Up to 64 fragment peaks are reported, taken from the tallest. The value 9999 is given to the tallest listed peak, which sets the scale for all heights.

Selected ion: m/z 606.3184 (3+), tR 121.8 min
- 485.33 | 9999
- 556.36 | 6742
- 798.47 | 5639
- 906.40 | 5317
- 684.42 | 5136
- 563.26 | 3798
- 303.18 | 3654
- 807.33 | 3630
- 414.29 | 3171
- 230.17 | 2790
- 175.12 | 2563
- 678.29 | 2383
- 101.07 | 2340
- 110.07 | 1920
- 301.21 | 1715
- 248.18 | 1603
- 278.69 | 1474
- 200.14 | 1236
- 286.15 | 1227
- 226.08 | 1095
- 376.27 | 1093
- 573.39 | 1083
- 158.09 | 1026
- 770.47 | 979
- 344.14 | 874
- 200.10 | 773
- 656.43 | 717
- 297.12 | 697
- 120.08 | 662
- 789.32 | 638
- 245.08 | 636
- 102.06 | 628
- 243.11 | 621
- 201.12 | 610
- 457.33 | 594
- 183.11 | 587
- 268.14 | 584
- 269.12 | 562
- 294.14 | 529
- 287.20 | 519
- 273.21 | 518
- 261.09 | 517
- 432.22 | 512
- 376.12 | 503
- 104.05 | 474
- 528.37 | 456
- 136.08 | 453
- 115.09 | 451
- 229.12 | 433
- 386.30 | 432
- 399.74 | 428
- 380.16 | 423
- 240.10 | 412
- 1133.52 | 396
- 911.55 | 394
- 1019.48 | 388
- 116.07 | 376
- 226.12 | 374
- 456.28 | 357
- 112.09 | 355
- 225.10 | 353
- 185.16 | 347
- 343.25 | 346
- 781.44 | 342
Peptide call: (tmt)-ALAAQNIVEDMEQR
Probability correct: 99%
Modifications: a TMT 6/10/11-plex tag on the N-terminus
Chemical formula: C73[13C]4H130N21[15N]O26S
Mass error: -1.0 ppm
Intensity explained: 80%
Cleavages seen: 13 of 13
Taxon: Mus musculus
Measured neutral mass: 1815.933 Da
Order not fixed by the main ion series: none
Peak annotations: 101.07 is immonium Q; 102.06 is immonium E; 104.05 is immonium M; 112.09 is immonium R-NH3; 158.09 is y1-NH3+; 175.12 is y1+; 200.10 is AQ internal; 201.12 is VE-CO internal; 229.12 is VE internal; 230.17 is intact tag; 243.11 is QN internal; 245.08 is ED internal; 261.09 is ME internal; 273.21 is a1+; 286.15 is y2-NH3+; 301.21 is b1+; 303.18 is y2+; 344.14 is VED internal; 376.12 is EDM internal; 386.30 is a2+; 414.29 is b2+; 432.22 is y3+; 457.33 is a3+; 485.33 is b3+; 528.37 is a4+; 556.36 is b4+; 563.26 is y4+; 656.43 is a5+; 678.29 is y5+; 684.42 is b5+; 770.47 is a6+; 781.44 is b6-NH3+; 789.32 is y6-H2O+; 798.47 is b6+; 807.33 is y6+; 906.40 is y7+; 911.55 is b7+; 1019.48 is y8+; 1133.52 is y9+

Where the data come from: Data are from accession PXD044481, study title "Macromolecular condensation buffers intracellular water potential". Organism(s): Mus musculus. Experimental condition: material: primary lung fibroblasts; tmt channels: control, hypoosmotic, hyperosmotic, low temperature, high temperature (duplicates) mixed in one run. Digested with trypsin. Precursors were fragmented using HCD; instrument: Q Exactive.